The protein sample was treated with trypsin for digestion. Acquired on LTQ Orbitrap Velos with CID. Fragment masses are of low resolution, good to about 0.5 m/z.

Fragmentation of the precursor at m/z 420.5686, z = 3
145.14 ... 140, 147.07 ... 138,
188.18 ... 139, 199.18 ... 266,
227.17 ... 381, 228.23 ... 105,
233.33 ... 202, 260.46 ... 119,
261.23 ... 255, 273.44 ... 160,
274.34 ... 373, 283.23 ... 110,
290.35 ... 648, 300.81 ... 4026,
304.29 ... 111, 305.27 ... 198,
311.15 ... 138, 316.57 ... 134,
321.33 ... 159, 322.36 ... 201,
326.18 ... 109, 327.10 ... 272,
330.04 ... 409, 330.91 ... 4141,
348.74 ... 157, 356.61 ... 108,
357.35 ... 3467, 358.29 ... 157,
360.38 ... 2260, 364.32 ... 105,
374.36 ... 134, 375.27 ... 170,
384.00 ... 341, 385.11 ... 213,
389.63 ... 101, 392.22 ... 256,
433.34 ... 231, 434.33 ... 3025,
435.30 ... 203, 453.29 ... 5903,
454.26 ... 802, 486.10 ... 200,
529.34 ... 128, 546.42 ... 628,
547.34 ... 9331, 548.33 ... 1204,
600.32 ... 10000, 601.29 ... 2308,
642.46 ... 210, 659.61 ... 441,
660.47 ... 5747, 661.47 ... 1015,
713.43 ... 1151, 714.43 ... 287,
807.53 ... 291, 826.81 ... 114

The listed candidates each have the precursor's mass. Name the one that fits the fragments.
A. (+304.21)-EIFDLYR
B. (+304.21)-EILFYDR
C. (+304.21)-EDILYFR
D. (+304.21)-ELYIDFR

Option: B; peptide: (+304.21)-EILFYDR.

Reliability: firm
Peak identities:
227.17	y3++
300.81	y4++
330.91	b3++
357.35	y5++
434.33	b1
453.29	y3
454.26	y3 isotope
547.34	b2
548.33	b2 isotope
600.32	y4
601.29	y4 isotope
642.46	b3-H2O
660.47	b3
661.47	b3 isotope
713.43	y5
714.43	y5 isotope
807.53	b4